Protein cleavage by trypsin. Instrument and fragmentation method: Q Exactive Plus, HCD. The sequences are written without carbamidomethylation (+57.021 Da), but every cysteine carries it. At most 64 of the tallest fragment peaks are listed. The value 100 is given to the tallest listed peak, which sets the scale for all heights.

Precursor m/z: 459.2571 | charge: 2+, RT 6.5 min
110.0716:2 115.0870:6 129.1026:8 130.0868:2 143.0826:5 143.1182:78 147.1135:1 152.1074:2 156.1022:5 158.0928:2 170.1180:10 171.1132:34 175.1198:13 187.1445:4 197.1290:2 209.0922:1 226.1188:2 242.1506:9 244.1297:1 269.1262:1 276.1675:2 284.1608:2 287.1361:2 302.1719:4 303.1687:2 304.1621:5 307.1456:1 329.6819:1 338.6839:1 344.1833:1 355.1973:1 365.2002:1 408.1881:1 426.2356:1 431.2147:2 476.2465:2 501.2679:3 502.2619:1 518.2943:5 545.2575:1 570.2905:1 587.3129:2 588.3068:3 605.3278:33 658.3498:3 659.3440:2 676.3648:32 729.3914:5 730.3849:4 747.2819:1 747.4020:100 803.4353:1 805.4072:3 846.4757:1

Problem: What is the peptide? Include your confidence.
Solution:
#1 AVAASK(hib)ER: 0.90

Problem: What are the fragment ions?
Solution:
175.1198: y_1
304.1621: y_2
518.2943: y_3
605.3278: y_4
303.1687: y_4++
676.3648: y_5
338.6839: y_5++
747.4020: y_6
846.4757: y_7
171.1132: b_2
242.1506: b_3
158.0928: y_1-NH3
287.1361: y_2-NH3
501.2679: y_3-NH3
587.3129: y_4-H2O
588.3068: y_4-NH3
658.3498: y_5-H2O
659.3440: y_5-NH3
329.6819: y_5-H2O++
729.3914: y_6-H2O
365.2002: y_6-H2O++
143.1182: a_2
115.0870: int(AA-CO)
143.0826: int(AA)
284.1608: int(SK(hib)-H2O)
302.1719: int(SK(hib))
344.1833: int(K(hib)E)
431.2147: int(SK(hib)E)

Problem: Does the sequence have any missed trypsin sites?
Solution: None were missed.